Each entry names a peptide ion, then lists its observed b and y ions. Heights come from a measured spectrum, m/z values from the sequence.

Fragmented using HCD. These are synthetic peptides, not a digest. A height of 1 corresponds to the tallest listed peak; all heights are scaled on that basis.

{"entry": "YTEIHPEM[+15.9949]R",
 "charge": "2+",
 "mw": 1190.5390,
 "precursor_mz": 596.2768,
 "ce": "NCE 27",
 "mz": [175.119, 265.118, 322.154, 343.158, 394.161, 399.700, 451.197, 464.221, 507.245, 514.745, 548.250, 644.304, 685.309, 798.393, 870.399, 927.435, 1017.435, 1028.483],
 "intensity": [0.03, 0.15, 0.11, 0.20, 0.34, 0.14, 0.02, 0.24, 0.12, 0.27, 1.00, 0.40, 0.60, 0.12, 0.05, 0.12, 0.01, 0.02],
 "annotation": ["y1", "b2", "y2", "y5(2+)", "b3", "y6(2+)", "y3", "y7(2+)", "b4", "y8(2+)", "y4", "b5", "y5", "y6", "b7", "y7", "b8", "y8"]}

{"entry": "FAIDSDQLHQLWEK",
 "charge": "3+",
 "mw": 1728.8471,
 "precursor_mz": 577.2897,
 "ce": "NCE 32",
 "mz": [147.113, 219.113, 276.155, 332.197, 420.722, 447.224, 462.235, 541.293, 575.319, 598.807, 642.323, 699.836, 703.377, 756.378, 791.897, 840.436, 953.520, 1081.579, 1196.606, 1283.638, 1398.665],
 "intensity": [0.36, 0.81, 0.30, 0.03, 0.04, 0.04, 0.35, 0.09, 0.25, 0.12, 0.54, 1.00, 0.23, 0.67, 0.32, 0.49, 0.18, 0.06, 0.06, 0.08, 0.10],
 "annotation": ["y1", "b2", "y2", "b3", "y6(2+)", "b4", "y3", "y8(2+)", "y4", "y9(2+)", "y10(2+)", "y11(2+)", "y5", "y12(2+)", "y13(2+)", "y6", "y7", "y8", "y9", "y10", "y11"]}

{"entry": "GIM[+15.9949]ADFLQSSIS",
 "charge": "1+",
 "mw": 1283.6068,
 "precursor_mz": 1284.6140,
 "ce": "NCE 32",
 "mz": [171.113, 318.148, 393.198, 504.212, 521.257, 634.341, 651.281, 764.365, 892.423, 979.455, 1066.487],
 "intensity": [0.04, 0.56, 0.03, 0.51, 0.09, 0.08, 1.00, 0.71, 0.28, 0.12, 0.04],
 "annotation": ["b2", "b3", "y4", "b5", "y5", "y6", "b6", "b7", "b8", "b9", "b10"]}

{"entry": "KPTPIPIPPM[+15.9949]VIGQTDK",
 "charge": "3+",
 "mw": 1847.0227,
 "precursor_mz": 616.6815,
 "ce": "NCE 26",
 "mz": [147.113, 226.155, 262.140, 317.700, 327.203, 363.187, 374.242, 422.768, 471.295, 502.758, 537.340, 544.812, 548.267, 551.284, 594.346, 634.392, 661.352, 747.476, 760.420, 1004.508, 1088.617, 1101.561],
 "intensity": [0.03, 0.02, 0.02, 0.17, 0.01, 0.02, 0.01, 0.04, 0.02, 0.03, 0.33, 0.04, 0.03, 0.50, 0.03, 0.03, 0.03, 1.00, 0.03, 0.08, 0.01, 0.04],
 "annotation": ["y1", "b2", "y2", "b6(2+)", "b3", "y3", "b7(2+)", "b8(2+)", "b9(2+)", "y9(2+)", "b5", "b10(2+)", "y5", "y10(2+)", "b11(2+)", "b6", "y6", "b7", "y7", "y9", "b10", "y10"]}

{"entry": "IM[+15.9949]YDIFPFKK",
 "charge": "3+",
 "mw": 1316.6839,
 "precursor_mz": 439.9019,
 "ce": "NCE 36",
 "mz": [147.113, 260.168, 261.127, 275.208, 422.276, 424.190, 519.329, 539.217, 652.301, 666.397, 779.481, 894.508],
 "intensity": [0.20, 0.14, 0.68, 0.62, 0.30, 0.12, 1.00, 0.62, 0.02, 0.14, 0.02, 0.08],
 "annotation": ["y1", "y4(2+)", "b2", "y2", "y3", "b3", "y4", "b4", "b5", "y5", "y6", "y7"]}

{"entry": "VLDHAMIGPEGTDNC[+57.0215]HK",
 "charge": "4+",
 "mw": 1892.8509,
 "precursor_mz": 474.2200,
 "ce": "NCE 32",
 "mz": [147.113, 213.160, 222.605, 225.096, 233.126, 268.645, 279.626, 284.172, 328.187, 334.165, 337.140, 353.150, 372.158, 387.664, 416.174, 419.218, 444.202, 465.246, 467.744, 480.696, 522.898, 529.222, 536.283, 557.733, 558.245, 561.240, 598.935, 614.275, 667.323, 673.272, 679.795, 715.314, 774.320, 780.407, 783.843, 831.341, 837.429, 960.384, 1057.437, 1114.458],
 "intensity": [0.41, 0.13, 0.02, 0.13, 0.05, 0.07, 0.20, 0.30, 0.02, 0.02, 0.09, 0.50, 0.05, 0.20, 0.49, 0.08, 0.23, 0.23, 0.02, 0.19, 0.10, 0.85, 0.74, 0.79, 0.84, 0.06, 0.09, 0.13, 0.82, 0.48, 0.04, 0.04, 0.28, 0.12, 0.02, 1.00, 0.13, 0.38, 0.07, 0.12],
 "annotation": ["y1", "b2", "y3(2+)", "y5(3+)", "b4(2+)", "b5(2+)", "y4(2+)", "y2", "b3", "b6(2+)", "y5(2+)", "y9(3+)", "y10(3+)", "y6(2+)", "y7(2+)", "b8(2+)", "y3", "b4", "b9(2+)", "y8(2+)", "y14(3+)", "y9(2+)", "b5", "y10(2+)", "y4", "y15(3+)", "y16(3+)", "y11(2+)", "b6", "y5", "y12(2+)", "y13(2+)", "y6", "b7", "y14(2+)", "y7", "b8", "y8", "y9", "y10"]}

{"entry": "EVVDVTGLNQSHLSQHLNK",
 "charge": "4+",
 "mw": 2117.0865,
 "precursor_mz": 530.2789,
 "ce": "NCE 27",
 "mz": [131.081, 147.113, 229.118, 261.156, 328.187, 363.698, 374.240, 435.893, 443.214, 473.588, 488.770, 492.595, 511.299, 526.278, 532.286, 542.282, 559.301, 596.315, 597.643, 630.666, 653.337, 700.351, 709.879, 726.389, 738.389, 740.376, 788.913, 838.447, 895.961, 1063.564],
 "intensity": [0.02, 0.05, 0.22, 0.06, 0.02, 0.02, 0.01, 0.04, 0.06, 0.07, 0.02, 0.23, 0.10, 0.78, 0.09, 0.03, 0.14, 0.06, 0.06, 0.04, 0.51, 0.05, 0.24, 0.06, 0.78, 0.03, 1.00, 0.16, 0.13, 0.02],
 "annotation": ["y2(2+)", "y1", "b2", "y2", "b3", "y6(2+)", "y3", "y11(3+)", "b4", "y12(3+)", "y8(2+)", "y13(3+)", "y4", "y14(3+)", "y9(2+)", "b5", "y15(3+)", "y10(2+)", "y16(3+)", "y17(3+)", "y11(2+)", "b7", "y12(2+)", "y6", "y13(2+)", "b14(2+)", "y14(2+)", "y15(2+)", "y16(2+)", "y9"]}

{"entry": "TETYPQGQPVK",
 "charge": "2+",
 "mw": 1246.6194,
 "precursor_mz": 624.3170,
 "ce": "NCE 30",
 "mz": [147.113, 231.098, 332.145, 343.234, 377.216, 458.748, 495.209, 528.314, 656.373, 753.425, 916.489, 1017.536],
 "intensity": [0.04, 0.38, 0.24, 0.13, 0.21, 0.04, 0.02, 0.07, 0.04, 1.00, 0.17, 0.31],
 "annotation": ["y1", "b2", "b3", "y3", "y7(2+)", "y8(2+)", "b4", "y5", "y6", "y7", "y8", "y9"]}

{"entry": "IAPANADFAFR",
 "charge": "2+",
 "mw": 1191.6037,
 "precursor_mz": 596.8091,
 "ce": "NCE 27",
 "mz": [185.128, 393.224, 504.749, 540.267, 540.293, 655.320, 726.357, 840.400, 911.437, 1008.490],
 "intensity": [0.04, 0.01, 1.00, 0.05, 0.01, 0.05, 0.04, 0.12, 0.07, 0.12],
 "annotation": ["b2", "y3", "y9(2+)", "y10(2+)", "y4", "y5", "y6", "y7", "y8", "y9"]}

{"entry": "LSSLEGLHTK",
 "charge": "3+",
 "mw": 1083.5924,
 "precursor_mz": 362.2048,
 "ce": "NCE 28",
 "mz": [147.113, 193.113, 201.123, 248.160, 278.166, 288.155, 342.687, 385.219, 399.229, 442.745, 486.261, 498.303, 555.325, 684.367, 797.452, 884.484],
 "intensity": [0.08, 0.02, 0.35, 0.16, 0.03, 0.05, 0.03, 0.19, 0.17, 0.13, 0.12, 0.06, 0.70, 1.00, 0.30, 0.03],
 "annotation": ["y1", "y3(2+)", "b2", "y2", "y5(2+)", "b3", "y6(2+)", "y3", "y7(2+)", "y8(2+)", "y9(2+)", "y4", "y5", "y6", "y7", "y8"]}

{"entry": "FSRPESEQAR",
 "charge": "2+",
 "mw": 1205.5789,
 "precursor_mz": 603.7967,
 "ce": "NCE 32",
 "mz": [175.119, 235.108, 391.209, 408.696, 481.222, 486.746, 503.257, 590.289, 617.304, 816.385, 833.379, 961.437, 1032.474],
 "intensity": [0.32, 0.10, 0.31, 0.12, 0.07, 0.07, 0.04, 0.16, 0.12, 1.00, 0.29, 0.16, 0.17],
 "annotation": ["y1", "b2", "b3", "y7(2+)", "b8(2+)", "y8(2+)", "y4", "y5", "b5", "y7", "b7", "b8", "b9"]}

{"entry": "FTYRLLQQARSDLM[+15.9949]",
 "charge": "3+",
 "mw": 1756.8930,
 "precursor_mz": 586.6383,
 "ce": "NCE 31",
 "mz": [166.053, 249.123, 279.137, 397.732, 461.761, 568.288, 637.297, 639.359, 673.864, 681.372, 708.334, 740.389, 755.396, 794.456, 796.931, 805.920, 836.393, 922.515, 964.452],
 "intensity": [0.40, 0.10, 0.06, 0.02, 0.03, 0.04, 0.04, 0.03, 0.03, 0.06, 0.11, 1.00, 0.38, 0.13, 0.39, 0.25, 0.13, 0.07, 0.03],
 "annotation": ["y1", "b2", "y2", "b6(2+)", "b7(2+)", "b4", "y5", "b10(2+)", "y11(2+)", "b5", "y6", "b12(2+)", "y12(2+)", "b6", "b13(2+)", "y13(2+)", "y7", "b7", "y8"]}

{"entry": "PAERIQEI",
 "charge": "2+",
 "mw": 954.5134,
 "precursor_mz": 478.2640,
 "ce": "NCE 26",
 "mz": [132.102, 169.097, 261.145, 348.195, 412.717, 567.325, 695.383, 787.431, 824.426, 858.468],
 "intensity": [0.27, 0.20, 0.08, 0.45, 1.00, 0.09, 0.47, 0.59, 0.47, 0.94],
 "annotation": ["y1", "b2", "y2", "b6(2+)", "b7(2+)", "b5", "b6", "y6", "b7", "y7"]}